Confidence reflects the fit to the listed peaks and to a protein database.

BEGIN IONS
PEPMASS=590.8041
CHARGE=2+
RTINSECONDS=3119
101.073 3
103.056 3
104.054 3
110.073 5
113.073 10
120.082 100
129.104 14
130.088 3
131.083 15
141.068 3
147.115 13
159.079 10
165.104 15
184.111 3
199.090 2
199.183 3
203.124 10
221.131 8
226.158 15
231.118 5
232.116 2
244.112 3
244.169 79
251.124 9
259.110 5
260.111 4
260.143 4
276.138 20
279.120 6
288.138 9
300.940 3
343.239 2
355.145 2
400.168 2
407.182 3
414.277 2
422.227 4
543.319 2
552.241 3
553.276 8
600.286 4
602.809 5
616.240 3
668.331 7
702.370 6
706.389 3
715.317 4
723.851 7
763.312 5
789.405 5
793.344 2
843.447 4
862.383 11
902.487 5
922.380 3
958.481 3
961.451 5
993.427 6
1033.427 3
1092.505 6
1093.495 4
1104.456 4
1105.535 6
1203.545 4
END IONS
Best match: MFLSPEVAMR (confidence 90%)
Mods: none | Calculated monoisotopic mass: 1179.5780 Da | Explained intensity: 25% | Backbone bonds with an ion: 3 of 9 | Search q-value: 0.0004 | Order taken from the database: M1-F2, P5-R10
Annotation:
imm. M	104.054
imm. F	120.082
a2+	251.124
b2+	279.120
y6+	702.370
y7+	789.405
y8+	902.487

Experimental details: Experimental condition: material: bacterial cells; medium: meat simulation medium; time: exponential growth phase. Digest: trypsin. MS/MS on Q Exactive HF-X, fragmentation by HCD.